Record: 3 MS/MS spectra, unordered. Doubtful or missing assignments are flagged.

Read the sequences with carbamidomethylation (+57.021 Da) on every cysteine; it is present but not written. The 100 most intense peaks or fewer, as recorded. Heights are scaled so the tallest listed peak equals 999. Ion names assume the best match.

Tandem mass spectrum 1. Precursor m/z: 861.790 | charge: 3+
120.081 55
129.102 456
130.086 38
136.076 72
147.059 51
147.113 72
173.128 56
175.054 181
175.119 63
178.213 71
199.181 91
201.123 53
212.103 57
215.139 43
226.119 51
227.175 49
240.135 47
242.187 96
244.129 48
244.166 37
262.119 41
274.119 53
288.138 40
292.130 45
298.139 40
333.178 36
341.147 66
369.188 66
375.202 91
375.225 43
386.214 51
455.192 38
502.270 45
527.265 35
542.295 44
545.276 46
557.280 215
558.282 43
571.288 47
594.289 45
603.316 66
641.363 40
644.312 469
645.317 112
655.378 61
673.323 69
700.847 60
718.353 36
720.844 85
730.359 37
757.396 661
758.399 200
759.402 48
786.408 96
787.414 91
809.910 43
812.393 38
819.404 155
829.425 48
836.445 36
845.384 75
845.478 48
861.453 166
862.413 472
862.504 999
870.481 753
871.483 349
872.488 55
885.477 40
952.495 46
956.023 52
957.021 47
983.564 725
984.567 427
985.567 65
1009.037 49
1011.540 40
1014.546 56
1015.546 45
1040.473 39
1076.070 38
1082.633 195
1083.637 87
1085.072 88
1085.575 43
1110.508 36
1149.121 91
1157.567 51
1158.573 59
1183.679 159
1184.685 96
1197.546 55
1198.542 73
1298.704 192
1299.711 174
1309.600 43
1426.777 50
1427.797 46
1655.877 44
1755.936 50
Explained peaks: 175.119 (y1 +R), 386.214 (y3 +PN), 557.280 (y5 +GN), 644.312 (y6 +S), 757.396 (y7 +I), 870.481 (y8 +I), 983.564 (y9 +I), 1082.633 (y10 +V), 1183.679 (y11 +T), 1298.704 (y12 +D), 1655.877 (y15 +NDK), 956.023 (y18^2 +GVV), 1085.072 (y20^2 +EQ[Deamidated]), 1149.121 (y21^2 +K), 673.323 (b5), 730.359 (b6 +G), 829.425 (b7 +V), 1157.567 (b10 +VND), 700.847 (b12^2 +KD), 369.188 (y3-NH3), 1011.540 (y19-H2O^2), 1076.070 (y20-H2O^2), 812.393 (b7-NH3), 173.128 (int TV-CO), 199.181 (int II-CO), 201.123 (int TV), 212.103 (int NP), 227.175 (int II), 242.187 (int LK), 244.129 (int DK), 558.282 (y5 iso1), 645.317 (y6 iso1), 758.399 (y7 iso1), 759.402 (y7 iso2), 871.483 (y8 iso1), 872.488 (y8 iso2), 984.567 (y9 iso1), 985.567 (y9 iso2), 1083.637 (y10 iso1), 1085.575 (y20^2 iso1), 1158.573 (b10 iso1), 1184.685 (y11 iso1), 1299.711 (y12 iso1)
Best candidate: [Acetyl]-MLKEQ[Deamidated]GVVNDKDTVIIISGNPNR
Probability: 99%
Intensity explained: 56% | Backbone bonds with an ion: 17 of 22

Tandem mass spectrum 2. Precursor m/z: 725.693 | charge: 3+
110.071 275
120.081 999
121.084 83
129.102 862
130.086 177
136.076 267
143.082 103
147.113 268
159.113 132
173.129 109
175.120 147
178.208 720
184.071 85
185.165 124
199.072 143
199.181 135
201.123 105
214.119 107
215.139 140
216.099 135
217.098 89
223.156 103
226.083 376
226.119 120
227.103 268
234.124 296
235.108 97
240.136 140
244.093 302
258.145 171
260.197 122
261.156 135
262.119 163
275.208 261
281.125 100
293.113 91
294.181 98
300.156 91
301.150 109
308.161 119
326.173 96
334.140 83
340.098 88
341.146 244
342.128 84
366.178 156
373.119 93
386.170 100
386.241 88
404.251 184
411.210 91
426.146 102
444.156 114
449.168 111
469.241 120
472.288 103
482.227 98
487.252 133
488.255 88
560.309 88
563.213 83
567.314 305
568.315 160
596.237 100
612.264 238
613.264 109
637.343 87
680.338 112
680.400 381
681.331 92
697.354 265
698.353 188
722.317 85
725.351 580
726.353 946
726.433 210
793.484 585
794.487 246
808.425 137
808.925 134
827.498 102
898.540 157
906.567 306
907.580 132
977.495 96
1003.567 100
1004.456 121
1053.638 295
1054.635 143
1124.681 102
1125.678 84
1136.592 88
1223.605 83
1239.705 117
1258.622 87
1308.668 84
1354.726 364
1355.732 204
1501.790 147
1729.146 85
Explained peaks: 147.113 (y1 +K), 275.208 (y2 +K), 404.251 (y3 +E), 567.314 (y4 +Y), 680.400 (y5 +I), 793.484 (y6 +L), 906.567 (y7 +I), 1053.638 (y8 +F), 1124.681 (y9 +A), 1239.705 (y10 +D), 1354.726 (y11 +D), 1501.790 (y12 +F), 808.425 (y13^2 +N), 226.083 (b2 +[Glu->pyro-Glu]-EN), 373.119 (b3 +M[Oxidation]), 129.102 (y1-H2O), 130.086 (y1-NH3), 386.241 (y3-H2O), 725.351 (precursor^3), 301.150 (int SVN), 334.140 (int M[Oxidation]SV), 449.168 (int FDDA), 120.081 (Imm-F), 136.076 (Imm-Y), 121.084 (Imm-F iso1), 568.315 (y4 iso1), 794.487 (y6 iso1), 808.925 (y13^2 iso1), 907.580 (y7 iso1), 1054.635 (y8 iso1), 1125.678 (y9 iso1), 1355.732 (y11 iso1)
Best candidate: [Glu->pyro-Glu]-ENM[Oxidation]SVNFDDAFILIYEKK as its M+1 isotope
Probability: 99%
Intensity explained: 45% | Backbone bonds with an ion: 15 of 17

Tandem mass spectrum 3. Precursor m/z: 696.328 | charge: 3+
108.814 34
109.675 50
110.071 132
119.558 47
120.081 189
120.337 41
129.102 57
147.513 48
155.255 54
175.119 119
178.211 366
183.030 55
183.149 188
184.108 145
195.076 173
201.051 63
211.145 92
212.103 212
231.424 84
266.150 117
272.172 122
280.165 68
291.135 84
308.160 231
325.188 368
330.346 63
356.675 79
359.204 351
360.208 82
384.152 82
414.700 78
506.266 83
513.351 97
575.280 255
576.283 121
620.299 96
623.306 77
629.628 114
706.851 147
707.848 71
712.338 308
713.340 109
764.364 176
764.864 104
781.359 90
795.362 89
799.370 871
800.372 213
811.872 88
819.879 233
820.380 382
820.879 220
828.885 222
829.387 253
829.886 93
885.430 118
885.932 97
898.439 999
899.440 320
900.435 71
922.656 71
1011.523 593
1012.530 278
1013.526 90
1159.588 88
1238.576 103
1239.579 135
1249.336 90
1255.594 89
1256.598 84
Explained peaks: nothing assigned
Best candidate: none found

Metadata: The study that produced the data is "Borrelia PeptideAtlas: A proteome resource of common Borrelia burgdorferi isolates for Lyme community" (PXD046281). Taxon: Borreliella burgdorferi.